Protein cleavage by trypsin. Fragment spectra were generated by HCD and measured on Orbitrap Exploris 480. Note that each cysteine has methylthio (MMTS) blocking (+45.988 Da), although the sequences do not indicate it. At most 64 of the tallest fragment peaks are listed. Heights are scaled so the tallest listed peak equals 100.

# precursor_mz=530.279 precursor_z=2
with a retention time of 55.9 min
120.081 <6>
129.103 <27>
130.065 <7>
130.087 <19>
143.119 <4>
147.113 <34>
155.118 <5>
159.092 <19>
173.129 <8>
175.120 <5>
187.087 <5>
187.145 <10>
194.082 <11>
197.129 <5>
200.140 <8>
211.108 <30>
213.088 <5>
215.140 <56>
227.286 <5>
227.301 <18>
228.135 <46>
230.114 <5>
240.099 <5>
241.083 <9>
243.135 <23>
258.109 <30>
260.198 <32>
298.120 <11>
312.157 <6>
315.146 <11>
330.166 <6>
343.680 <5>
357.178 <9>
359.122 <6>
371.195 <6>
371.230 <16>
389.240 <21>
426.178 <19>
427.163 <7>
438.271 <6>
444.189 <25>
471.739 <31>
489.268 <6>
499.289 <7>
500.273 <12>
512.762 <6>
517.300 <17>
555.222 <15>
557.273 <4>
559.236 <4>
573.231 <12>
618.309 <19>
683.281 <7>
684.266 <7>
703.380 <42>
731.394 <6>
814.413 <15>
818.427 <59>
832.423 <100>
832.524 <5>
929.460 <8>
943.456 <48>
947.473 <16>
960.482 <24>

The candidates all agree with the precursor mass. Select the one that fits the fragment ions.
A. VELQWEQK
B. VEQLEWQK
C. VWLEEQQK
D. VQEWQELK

Candidate D. Looking at matched b and y ions, we get 2 for A, 4 for B, 2 for C and 9 for D.

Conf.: very strong
Fragment matches: 129.103 [y1-18], 130.087 [y1-17], 147.113 [y1], 159.092 [imm(W)], 200.140 [a2], 211.108 [b2-17], 215.140 [internal EL-28], 228.135 [b2], 230.114 [internal QE-28], 240.099 [internal QE-18], 243.135 [internal EL], 258.109 [internal QE], 260.198 [y2], 315.146 [internal WQ], 343.680 [y5-17(2+)], 357.178 [b3], 371.195 [internal QEL], 371.230 [y3-18], 389.240 [y3], 426.178 [internal QEW-18], 444.189 [internal QEW], 471.739 [y7-18(2+)], 499.289 [y4-18], 500.273 [y4-17], 517.300 [y4], 557.273 [internal WQEL], 573.231 [internal EWQE], 703.380 [y5], 814.413 [y6-18], 832.423 [y6], 943.456 [y7-17], 960.482 [y7]